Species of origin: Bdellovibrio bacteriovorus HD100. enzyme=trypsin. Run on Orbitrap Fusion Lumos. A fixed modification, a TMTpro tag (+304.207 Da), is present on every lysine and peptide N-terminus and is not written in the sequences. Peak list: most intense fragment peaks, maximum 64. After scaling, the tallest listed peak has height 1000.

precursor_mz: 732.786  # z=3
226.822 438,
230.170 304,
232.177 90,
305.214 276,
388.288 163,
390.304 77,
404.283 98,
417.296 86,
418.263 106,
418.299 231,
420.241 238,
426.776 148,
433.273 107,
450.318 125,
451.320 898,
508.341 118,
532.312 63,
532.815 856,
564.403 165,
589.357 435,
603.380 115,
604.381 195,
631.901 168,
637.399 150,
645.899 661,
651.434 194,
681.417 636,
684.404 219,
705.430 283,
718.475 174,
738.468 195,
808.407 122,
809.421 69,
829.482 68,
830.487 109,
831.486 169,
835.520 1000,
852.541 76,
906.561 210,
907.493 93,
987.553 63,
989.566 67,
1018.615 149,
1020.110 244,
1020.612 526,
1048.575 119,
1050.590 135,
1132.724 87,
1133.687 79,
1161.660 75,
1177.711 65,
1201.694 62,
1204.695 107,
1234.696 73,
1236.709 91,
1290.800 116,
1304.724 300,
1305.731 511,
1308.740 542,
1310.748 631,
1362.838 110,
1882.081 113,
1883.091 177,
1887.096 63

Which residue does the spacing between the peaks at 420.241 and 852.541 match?
The residue mass of lysine (K) with a TMTpro tag is 432.302, which matches the gap of 432.300.

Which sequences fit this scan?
{"DKPDLLAPSSIK": 0.99}

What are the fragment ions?
305.21: intact tag
418.26: y5++
420.24: b1
426.78: b2++
451.32: y1
532.82: b4++
564.40: y2
589.36: b5++
645.90: b6++
651.43: y3
681.42: b7++
738.47: y4
835.52: y5
852.54: b2
906.56: y6
1132.72: y8
1177.71: b5
1290.80: b6